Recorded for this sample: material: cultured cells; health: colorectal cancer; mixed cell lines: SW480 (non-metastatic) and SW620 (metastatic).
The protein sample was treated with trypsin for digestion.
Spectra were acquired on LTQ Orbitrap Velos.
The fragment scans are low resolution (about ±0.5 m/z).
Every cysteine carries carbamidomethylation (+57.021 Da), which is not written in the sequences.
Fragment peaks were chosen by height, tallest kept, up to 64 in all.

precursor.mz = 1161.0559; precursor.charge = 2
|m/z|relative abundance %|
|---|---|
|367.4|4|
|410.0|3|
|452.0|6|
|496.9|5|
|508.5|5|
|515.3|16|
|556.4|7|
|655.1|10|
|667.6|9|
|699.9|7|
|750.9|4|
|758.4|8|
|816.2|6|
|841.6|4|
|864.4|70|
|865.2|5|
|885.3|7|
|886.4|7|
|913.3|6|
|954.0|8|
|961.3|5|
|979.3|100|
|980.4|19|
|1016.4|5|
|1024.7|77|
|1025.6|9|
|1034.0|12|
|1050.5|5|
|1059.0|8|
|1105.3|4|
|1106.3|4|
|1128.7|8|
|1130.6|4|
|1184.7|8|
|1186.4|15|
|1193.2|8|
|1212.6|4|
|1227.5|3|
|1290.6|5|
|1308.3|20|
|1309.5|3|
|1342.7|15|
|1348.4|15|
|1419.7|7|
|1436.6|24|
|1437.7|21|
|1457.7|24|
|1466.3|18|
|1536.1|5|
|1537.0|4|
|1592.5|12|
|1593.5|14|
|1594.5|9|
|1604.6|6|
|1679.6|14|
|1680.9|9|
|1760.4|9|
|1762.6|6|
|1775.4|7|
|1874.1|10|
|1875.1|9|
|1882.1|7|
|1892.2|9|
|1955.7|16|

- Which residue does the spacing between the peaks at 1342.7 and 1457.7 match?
  The gap equals 115.0 and corresponds to aspartate (D), which has a residue mass of 115.0.

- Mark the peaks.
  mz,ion
864.4,y6
979.3,y7
1308.3,y10
655.1,y10^2
1436.6,y11
1592.5,y13
1679.6,y14
1024.7,y18^2
885.3,b10
1128.7,b12
1227.5,b13
1342.7,b14
1457.7,b15
1604.6,b16
961.3,y7-H2O
1290.6,y10-H2O
1419.7,y11-NH3
515.3,a6
758.4,a9
980.4,y7+i
1309.5,y10+i
1437.7,y11+i
1593.5,y13+i

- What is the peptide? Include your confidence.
  SADGVIVSGVKDVDDFFEHER, probable

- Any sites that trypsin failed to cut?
  Missed cleavage count: 1; located after K11.